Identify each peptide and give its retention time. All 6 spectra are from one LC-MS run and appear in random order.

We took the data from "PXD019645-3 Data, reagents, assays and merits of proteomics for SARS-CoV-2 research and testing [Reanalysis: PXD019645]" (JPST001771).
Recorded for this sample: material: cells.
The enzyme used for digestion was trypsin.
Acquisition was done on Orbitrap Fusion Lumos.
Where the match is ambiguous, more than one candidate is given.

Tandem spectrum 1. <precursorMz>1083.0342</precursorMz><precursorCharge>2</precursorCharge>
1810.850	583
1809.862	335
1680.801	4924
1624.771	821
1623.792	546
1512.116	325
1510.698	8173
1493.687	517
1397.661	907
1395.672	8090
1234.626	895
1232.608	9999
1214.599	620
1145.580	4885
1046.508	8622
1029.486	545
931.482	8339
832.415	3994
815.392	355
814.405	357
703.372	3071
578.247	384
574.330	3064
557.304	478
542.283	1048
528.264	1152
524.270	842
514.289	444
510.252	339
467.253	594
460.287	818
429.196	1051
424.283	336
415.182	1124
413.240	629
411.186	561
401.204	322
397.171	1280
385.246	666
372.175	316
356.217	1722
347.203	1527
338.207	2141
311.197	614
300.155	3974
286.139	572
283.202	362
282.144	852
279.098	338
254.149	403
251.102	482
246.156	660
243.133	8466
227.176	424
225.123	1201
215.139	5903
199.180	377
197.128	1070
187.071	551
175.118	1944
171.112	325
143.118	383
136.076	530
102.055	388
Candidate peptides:
  ELLEGLDYSVDVEENLTAR - 0.99
Peak labels: 102.055: a1; 136.076: Imm-Y; 143.118: int(GL-28); 171.112: int(GL); 175.118: y1; 187.071: int(EG); 199.180: int(LL-28); 215.139: a2; 225.123: b2-18; 227.176: int(LL); 243.133: b2; 246.156: y2; 251.102: int(YS); 279.098: int(DY); 282.144: int(LEG-18); 286.139: int(GLD); 300.155: int(LEG); 338.207: b3-18; 347.203: y3; 356.217: b3; 401.204: int(SVDV); 413.240: int(LLEG); 415.182: int(EGLD); 460.287: y4; 467.253: b4-18; 514.289: a5; 524.270: b5-18; 542.283: b5; 557.304: y5-17; 574.330: y5; 703.372: y6; 814.405: y7-18; 815.392: y7-17; 832.415: y7; 931.482: y8; 1029.486: y9-17; 1046.508: y9; 1145.580: y10; 1214.599: y11-18; 1232.608: y11; 1395.672: y12; 1510.698: y13; 1623.792: y14; 1680.801: y15; 1809.862: y16; 1810.850: y16 iso1
RT: 15.3 min

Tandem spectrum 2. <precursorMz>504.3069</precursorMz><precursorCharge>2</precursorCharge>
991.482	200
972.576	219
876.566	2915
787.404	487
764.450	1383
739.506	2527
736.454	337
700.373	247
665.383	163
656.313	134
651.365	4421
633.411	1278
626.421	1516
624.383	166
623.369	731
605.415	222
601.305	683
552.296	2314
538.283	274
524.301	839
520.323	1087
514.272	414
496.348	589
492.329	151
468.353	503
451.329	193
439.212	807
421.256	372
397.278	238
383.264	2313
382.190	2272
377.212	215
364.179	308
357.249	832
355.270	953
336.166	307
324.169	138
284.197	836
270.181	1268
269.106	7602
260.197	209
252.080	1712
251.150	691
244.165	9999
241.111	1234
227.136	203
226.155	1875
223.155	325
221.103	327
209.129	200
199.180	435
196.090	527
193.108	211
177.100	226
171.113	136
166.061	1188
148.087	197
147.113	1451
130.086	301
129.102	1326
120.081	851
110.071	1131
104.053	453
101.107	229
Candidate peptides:
  MHLGLVIPK - 0.99
Peak labels: 101.107: Imm-K; 104.053: Imm-M; 110.071: Imm-H; 129.102: y1-18; 130.086: y1-17; 147.113: y1; 171.113: int(LG); 223.155: int(HL-28); 226.155: y2-18; 227.136: y2-17; 241.111: a2; 244.165: y2; 251.150: int(HL); 269.106: b2; 270.181: int(GLV); 284.197: int(LGL); 357.249: y3; 364.179: b3-18; 382.190: b3; 383.264: int(LGLV); 421.256: int(HLGL); 439.212: b4; 524.301: a5; 552.296: b5; 623.369: a6; 626.421: y6; 651.365: b6; 736.454: a7; 739.506: y7; 764.450: b7; 876.566: y8
RT: 9.4 min

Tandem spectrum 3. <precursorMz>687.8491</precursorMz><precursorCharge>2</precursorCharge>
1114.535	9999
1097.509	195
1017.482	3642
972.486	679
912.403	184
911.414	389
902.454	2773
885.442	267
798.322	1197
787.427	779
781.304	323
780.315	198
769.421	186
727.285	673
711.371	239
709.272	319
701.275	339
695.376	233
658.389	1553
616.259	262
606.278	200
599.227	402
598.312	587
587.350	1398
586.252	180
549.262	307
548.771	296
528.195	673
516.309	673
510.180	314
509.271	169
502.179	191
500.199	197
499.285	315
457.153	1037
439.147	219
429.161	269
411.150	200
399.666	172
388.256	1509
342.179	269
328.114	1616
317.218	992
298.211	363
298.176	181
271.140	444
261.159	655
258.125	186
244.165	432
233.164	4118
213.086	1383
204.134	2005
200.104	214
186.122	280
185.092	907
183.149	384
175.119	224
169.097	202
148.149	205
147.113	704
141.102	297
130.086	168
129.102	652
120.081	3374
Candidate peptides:
  FLPDDEAAQALGK - 0.99
Peak labels: 120.081: Imm-F; 129.102: y1-18; 130.086: y1-17; 147.113: y1; 185.092: int(PD-28); 186.122: y2-18; 200.104: int(AQ); 204.134: y2; 213.086: int(PD); 233.164: a2; 261.159: b2; 271.140: int(AAQ); 317.218: y3; 328.114: int(PDD); 342.179: int(AAQA); 388.256: y4; 457.153: int(PDDE); 499.285: y5-17; 516.309: y5; 528.195: int(PDDEA); 548.771: y11-18^2+; 549.262: y11-17^2+; 587.350: y6; 599.227: int(PDDEAA); 658.389: y7; 769.421: y8-18; 787.427: y8; 902.454: y9; 1017.482: y10; 1097.509: y11-17; 1114.535: y11
RT: 10.3 min

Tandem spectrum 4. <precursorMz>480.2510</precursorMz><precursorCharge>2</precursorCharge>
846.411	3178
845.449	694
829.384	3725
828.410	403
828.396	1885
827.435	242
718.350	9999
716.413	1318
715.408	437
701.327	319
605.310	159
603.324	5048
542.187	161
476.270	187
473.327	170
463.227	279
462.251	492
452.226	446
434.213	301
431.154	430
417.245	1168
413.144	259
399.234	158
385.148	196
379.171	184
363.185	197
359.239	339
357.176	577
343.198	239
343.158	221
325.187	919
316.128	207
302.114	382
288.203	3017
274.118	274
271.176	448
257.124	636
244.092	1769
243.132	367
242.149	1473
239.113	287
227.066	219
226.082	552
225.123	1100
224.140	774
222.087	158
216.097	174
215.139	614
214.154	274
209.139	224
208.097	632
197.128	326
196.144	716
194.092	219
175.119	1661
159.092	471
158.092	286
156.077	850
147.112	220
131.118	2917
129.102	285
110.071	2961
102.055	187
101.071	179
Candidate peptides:
  LQDWELR - 0.99
Peak labels: 101.071: Imm-Q; 102.055: Imm-E; 158.092: y1-17; 159.092: Imm-W; 175.119: y1; 214.154: a2; 215.139: int(EL-28); 216.097: int(QD-28); 224.140: b2-18; 225.123: b2-17; 242.149: b2; 243.132: int(EL); 244.092: int(QD); 271.176: y2-17; 274.118: int(DW-28); 288.203: y2; 302.114: int(DW); 316.128: int(WE); 357.176: b3; 399.234: y3-18; 413.144: int(DWE-18); 417.245: y3; 431.154: int(DWE); 603.324: y4; 701.327: y5-17; 718.350: y5; 828.396: y6-18; 829.384: y6-17; 846.411: y6
RT: 8.8 min

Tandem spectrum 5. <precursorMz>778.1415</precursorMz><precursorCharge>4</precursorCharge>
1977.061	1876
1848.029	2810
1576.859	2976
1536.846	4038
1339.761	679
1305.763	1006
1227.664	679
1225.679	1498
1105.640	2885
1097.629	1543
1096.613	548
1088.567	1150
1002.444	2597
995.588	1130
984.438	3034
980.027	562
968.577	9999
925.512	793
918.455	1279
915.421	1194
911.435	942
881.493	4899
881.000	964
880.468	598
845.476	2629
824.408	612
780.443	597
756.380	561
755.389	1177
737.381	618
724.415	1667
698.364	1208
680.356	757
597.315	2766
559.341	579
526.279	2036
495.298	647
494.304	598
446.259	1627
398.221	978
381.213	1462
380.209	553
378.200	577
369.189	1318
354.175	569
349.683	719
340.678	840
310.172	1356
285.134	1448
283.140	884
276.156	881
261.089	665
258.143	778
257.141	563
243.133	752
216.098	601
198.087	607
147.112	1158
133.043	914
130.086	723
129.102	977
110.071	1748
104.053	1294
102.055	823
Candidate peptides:
  HFLQATGC[+57.0215]SMESALEAASLHPAQLLGLEK - 0.99
Peak labels: 102.055: Imm-E; 104.053: Imm-M; 110.071: Imm-H; 129.102: y1-18; 130.086: y1-17; 133.043: Imm-C(cam); 147.112: y1; 243.133: int(LE); 257.141: a2; 258.143: y2-18; 261.089: int(ME); 276.156: y2; 285.134: b2; 340.678: b6-18^2+; 349.683: b6^2+; 369.189: b7-18^2+; 378.200: b7^2+; 380.209: b3-18; 398.221: b3; 446.259: y4; 526.279: b4; 559.341: y5; 597.315: b5; 680.356: b6-18; 698.364: b6; 724.415: y14^2+; 737.381: b7-18; 755.389: b7; 845.476: y16^2+; 881.000: y17^2+; 915.421: b8; 968.577: y9; 980.027: y19-18^2+; 984.438: b9-18; 1002.444: b9; 1105.640: y10; 1305.763: y12; 1576.859: y15; 1848.029: y18; 1977.061: y19
RT: 15.2 min

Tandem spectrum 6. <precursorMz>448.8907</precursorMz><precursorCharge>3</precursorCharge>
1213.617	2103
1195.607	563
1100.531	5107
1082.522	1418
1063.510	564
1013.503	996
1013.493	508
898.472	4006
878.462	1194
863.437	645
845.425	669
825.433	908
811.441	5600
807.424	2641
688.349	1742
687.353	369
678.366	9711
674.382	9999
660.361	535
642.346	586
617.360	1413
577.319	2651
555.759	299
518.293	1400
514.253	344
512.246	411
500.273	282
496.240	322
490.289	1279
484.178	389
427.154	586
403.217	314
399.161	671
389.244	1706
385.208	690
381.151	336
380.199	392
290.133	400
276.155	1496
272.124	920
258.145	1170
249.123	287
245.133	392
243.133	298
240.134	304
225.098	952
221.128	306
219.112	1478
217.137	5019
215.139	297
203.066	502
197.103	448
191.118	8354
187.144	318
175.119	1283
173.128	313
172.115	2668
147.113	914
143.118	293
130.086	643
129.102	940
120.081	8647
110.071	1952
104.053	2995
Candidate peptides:
  MLSDSHGVETIR - 0.99
Peak labels: 104.053: Imm-M; 110.071: Imm-H; 175.119: y1; 187.144: int(TI-28); 197.103: int(SH-28); 203.066: int(SD); 215.139: int(TI); 217.137: a2; 225.098: int(SH); 245.133: b2; 427.154: int(SDSH); 518.293: y4; 617.360: y5; 674.382: y6; 811.441: y7; 898.472: y8; 1013.503: y9; 1082.522: y10-18; 1100.531: y10; 1195.607: y11-18; 1213.617: y11
RT: 5.9 min